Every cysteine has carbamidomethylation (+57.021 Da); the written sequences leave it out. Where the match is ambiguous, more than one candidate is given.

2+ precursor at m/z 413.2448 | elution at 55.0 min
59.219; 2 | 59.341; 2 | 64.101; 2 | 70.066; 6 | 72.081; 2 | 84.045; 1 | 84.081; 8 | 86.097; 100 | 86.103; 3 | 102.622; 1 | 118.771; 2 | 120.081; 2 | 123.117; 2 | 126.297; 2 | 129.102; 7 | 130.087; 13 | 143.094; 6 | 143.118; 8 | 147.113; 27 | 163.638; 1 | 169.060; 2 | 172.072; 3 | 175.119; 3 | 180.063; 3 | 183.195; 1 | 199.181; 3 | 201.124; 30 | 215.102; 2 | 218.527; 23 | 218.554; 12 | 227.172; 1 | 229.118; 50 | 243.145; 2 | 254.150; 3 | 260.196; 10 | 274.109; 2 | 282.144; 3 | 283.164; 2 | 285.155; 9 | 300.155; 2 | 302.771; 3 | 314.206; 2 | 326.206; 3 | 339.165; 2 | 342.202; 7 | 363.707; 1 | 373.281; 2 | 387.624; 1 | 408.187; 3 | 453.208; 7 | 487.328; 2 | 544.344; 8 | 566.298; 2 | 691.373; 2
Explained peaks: {"a1": 84.05, "immonium K-NH3": 84.08, "immonium L/I": 86.10, "y1-H2O": 129.10, "y1-NH3": 130.09, "y1": 147.11, "b2": 169.06, "int GN": 172.07, "a3": 254.15, "y2": 260.20, "b3": 282.14, "int LGN": 285.16, "b4": 339.17, "y3": 373.28, "b5": 453.21, "y4": 487.33, "y5": 544.34, "b6": 566.30}
Best candidate: [Gln->pyro-Glu]-QGLGNIIK - very strong, 99%
PTMs: cyclisation to pyroglutamate on the N-terminus
Precursor error: -0.7 ppm
Matched intensity: 51%
Backbone bonds with an ion: 6 of 7
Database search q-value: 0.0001
From protein: ATP synthase subunit g (ATPsynG, Q9VKM3)
Taxon: Drosophila melanogaster
Measured neutral mass: 824.475 Da
Stretches of unproven order: Q1-G2

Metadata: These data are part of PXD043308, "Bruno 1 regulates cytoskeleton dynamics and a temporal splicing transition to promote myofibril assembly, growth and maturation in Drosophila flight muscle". The material is from Drosophila melanogaster. Conditions of this sample: material: flight muscle. Digestion was done with trypsin. Fragment spectra were generated by HCD and measured on Q Exactive HF.